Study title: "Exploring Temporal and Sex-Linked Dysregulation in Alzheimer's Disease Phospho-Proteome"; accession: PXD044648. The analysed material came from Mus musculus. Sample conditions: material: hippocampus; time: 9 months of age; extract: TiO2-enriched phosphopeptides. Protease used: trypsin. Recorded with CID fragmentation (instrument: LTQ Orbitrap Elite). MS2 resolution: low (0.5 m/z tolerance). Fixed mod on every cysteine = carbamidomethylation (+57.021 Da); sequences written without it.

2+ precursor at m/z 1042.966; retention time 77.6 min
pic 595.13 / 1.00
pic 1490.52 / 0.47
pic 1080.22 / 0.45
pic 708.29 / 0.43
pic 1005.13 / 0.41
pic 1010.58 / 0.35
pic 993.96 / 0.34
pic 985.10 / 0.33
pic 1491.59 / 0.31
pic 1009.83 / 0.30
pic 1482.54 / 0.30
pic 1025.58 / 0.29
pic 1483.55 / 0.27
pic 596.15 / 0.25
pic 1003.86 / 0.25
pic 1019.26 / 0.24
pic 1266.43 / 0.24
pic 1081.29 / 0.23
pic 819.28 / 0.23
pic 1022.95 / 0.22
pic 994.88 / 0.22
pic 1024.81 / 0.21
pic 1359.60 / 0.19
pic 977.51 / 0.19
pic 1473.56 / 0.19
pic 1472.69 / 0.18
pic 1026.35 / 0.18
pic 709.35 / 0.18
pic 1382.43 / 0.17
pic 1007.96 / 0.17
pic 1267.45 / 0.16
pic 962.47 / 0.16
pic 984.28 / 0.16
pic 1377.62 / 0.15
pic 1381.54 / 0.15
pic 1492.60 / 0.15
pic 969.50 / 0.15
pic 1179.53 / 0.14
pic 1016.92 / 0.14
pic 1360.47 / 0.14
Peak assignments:
mz,ion
595.13,y5
708.29,y6 +L
1080.22,y9 +DQE
1179.53,y10 +V
1266.43,y11 +S
1381.54,y12 +D
1482.54,y13 +T
819.28,b7
1377.62,b12
1490.52,b13 +L
969.50,y17-H2O++
1473.56,b13-NH3
993.96,precursor-H3PO4++
596.15,y5 13C
709.35,y6 13C
1081.29,y9 13C
1267.45,y11 13C
1491.59,b13 13C
Best hit: ELNFVTDSVDQELPSS(+79.97)PK
Estimated probability: 0.75
Not ruled out: ELNFVTDSVDQELPS(+79.97)SPK, 0.10
The doubt is over which residue is modified.
From protein: Centrosomal protein of 76 kDa (Cep76, Q0VEJ0); Protein positions: 68-85; Observed mass: 2083.917 Da